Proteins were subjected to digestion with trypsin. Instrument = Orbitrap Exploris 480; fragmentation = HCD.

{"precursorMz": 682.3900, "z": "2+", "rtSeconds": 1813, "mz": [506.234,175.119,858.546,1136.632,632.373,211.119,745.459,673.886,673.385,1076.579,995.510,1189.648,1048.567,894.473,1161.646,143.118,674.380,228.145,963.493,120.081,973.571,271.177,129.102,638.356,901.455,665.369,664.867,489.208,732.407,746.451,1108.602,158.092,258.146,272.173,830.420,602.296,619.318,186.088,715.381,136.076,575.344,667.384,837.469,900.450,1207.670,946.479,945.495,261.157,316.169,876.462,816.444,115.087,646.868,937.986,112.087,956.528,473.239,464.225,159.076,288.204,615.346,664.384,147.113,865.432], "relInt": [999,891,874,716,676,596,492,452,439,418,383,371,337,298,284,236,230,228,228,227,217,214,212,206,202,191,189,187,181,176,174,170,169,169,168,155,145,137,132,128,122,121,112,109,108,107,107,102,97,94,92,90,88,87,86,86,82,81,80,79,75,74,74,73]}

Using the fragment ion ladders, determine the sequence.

Charge 2+ and m/z 682.3900 put the neutral mass of the precursor at 1362.765 Da.

The y ions, taken from the C-terminus, build up from water plus a proton (19.018):
y1 175.119: +156.101 = R
y2 288.204: +113.085 = L/I
y 575.344: +287.140 = perhaps M + R, or T + W (order unknown)
y 632.373: +57.029 = G
y 745.459: +113.086 = L/I
y 858.546: +113.087 = L/I
y 973.571: +115.025 = D
y 1136.632: +163.061 = Y
End of the y ladder to MH+: 227.14 = perhaps A + R, or L/I + N, or Q + V (order unknown)

The b series is read from the N-terminus and starts from a proton (1.007):
b2 228.145: +227.138 = perhaps A + R, or L/I + N, or Q + V (order unknown)
b4 506.234: +278.089 = perhaps D + Y, or F + M, or M + M(+15.99) (order unknown)
b5 619.318: +113.084 = L/I
b6 732.407: +113.089 = L/I
b8 876.462: +144.055 = perhaps G + S (order unknown)
b9 963.493: +87.031 = S
b10 1076.579: +113.086 = L/I
b11 1189.648: +113.069 = L/I
Subtracting water and the last b ion from MH+: 156.11 = R

Joining the ladders at b 876.462 and y 575.344: 87.03 = S

These singly charged ions give only part of the sequence: [gap 227.138]YDLLGSSLLR. L is written for L/I.

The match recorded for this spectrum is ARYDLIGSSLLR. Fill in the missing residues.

AR weighs 227.138, for the gap of 227.138.
Peptide mass: 1362.762 Da (calculated).

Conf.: 0.99
Fragment annotation:
175.119  y1+
288.204  y2+
575.344  y5+
632.373  y6+
745.459  y7+
858.546  y8+
973.571  y9+
1136.632  y10+
646.868  y11++
228.145  b2+
506.234  b4+
619.318  b5+
732.407  b6+
876.462  b8+
963.493  b9+
1076.579  b10+
1189.648  b11+
158.092  y1-NH3+
271.177  y2-NH3+
615.346  y6-NH3+
956.528  y9-NH3+
638.356  y11-NH3++
211.119  b2-NH3+
489.208  b4-NH3+
602.296  b5-NH3+
715.381  b6-NH3+
945.495  b9-H2O+
946.479  b9-NH3+
473.239  b9-H2O++
673.385  precursor-H2O++
673.886  precursor-NH3++
112.087  immonium R-NH3
136.076  immonium Y
Apparently also in the isolation window: SAVLTGYELGLSR (2+, m/z 683.37): b2+ 159.076, b3+ 258.146, y6+ 674.380, y8+ 894.473, y10+ 1108.602, y11+ 1207.670